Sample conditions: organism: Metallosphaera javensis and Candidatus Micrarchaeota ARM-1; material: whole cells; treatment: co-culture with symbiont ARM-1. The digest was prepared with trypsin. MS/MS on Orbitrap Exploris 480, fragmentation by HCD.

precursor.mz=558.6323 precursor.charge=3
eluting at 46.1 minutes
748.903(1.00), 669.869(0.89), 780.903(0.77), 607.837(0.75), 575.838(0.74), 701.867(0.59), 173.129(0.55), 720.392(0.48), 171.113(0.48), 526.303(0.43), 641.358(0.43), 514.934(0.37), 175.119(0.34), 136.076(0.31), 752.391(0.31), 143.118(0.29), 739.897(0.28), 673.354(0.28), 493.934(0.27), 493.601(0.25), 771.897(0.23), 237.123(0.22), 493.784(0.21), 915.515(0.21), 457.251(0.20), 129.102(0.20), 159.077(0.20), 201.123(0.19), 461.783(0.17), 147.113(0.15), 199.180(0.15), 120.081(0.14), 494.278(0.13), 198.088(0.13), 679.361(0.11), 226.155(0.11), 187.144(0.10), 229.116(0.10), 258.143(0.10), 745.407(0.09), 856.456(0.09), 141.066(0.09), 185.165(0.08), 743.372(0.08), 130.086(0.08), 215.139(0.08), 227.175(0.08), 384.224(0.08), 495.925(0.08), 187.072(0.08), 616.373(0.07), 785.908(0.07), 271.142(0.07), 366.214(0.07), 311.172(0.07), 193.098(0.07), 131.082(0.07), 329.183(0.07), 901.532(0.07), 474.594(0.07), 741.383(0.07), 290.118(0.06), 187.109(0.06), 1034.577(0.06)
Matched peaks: y14-CH4SO++ 748.90; y12-CH4SO++ 669.87; y14++ 780.90; y10++ 607.84; y10-CH4SO++ 575.84; y12++ 701.87; y13-CH4SO++ 720.39; b2 171.11; y11-CH4SO++ 641.36; y1 175.12; y13++ 752.39; a2 143.12; y11++ 673.35; y14-H2O++ 771.90; y8++ 493.78; y4 457.25; y8-CH4SO++ 461.78; b4-H2O 311.17; b4 329.18; b14-H2O++ 741.38; int. TGM 290.12
ID: LGTGMVELLM[+15.9949]RPANR (very strong)
Formula: C70H124N22O21S2
Theoretical neutral mass: 1672.8753 Da
Precursor mass error: -0.1 ppm
Share of listed intensity explained: 57%
Bond coverage: 8 of 14
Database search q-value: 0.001
Neutral mass: 1672.875 Da